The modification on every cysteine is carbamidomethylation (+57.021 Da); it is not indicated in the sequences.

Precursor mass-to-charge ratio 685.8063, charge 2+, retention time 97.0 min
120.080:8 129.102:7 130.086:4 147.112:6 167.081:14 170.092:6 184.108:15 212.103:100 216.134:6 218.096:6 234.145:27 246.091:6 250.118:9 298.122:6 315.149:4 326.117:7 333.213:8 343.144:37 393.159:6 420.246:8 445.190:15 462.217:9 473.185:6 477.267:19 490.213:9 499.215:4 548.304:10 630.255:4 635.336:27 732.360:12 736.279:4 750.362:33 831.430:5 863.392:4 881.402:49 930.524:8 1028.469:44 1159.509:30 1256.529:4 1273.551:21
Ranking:
- PNMFMDSAGSVSK | 99%
Modified residues: none
Formula: C57H91N15O20S2
Monoisotopic mass: 1369.6006 Da
Bonds covered: 12 of 12
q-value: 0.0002
Protein match: Erlin-2 (ERLIN2, O94905)
Protein's organism: Homo sapiens
Annotation: 120.080 -> imm(F), 129.102 -> y1-H2O, 130.086 -> y1-NH3, 147.112 -> y1, 184.108 -> a2, 212.103 -> b2, 216.134 -> y2-H2O, 218.096 -> internal-NM-CO, 234.145 -> y2, 246.091 -> internal-NM, 315.149 -> a3, 326.117 -> b3-NH3, 333.213 -> y3, 343.144 -> b3, 393.159 -> internal-NMF, 420.246 -> y4, 462.217 -> a4, 473.185 -> b4-NH3, 477.267 -> y5, 490.213 -> b4, 548.304 -> y6, 635.336 -> y7, 736.279 -> b6, 750.362 -> y8, 863.392 -> y9-H2O, 881.402 -> y9, 1028.469 -> y10, 1159.509 -> y11, 1256.529 -> y12-NH3, 1273.551 -> y12

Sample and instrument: Organism(s): Homo sapiens. Experimental condition: material: retinal pigment epithelium, organelle-enriched fraction; clinical group: early AMD (Minnesota Grading System stage 2). Digestion of the proteins employed trypsin. Spectrometer: Orbitrap Fusion Lumos.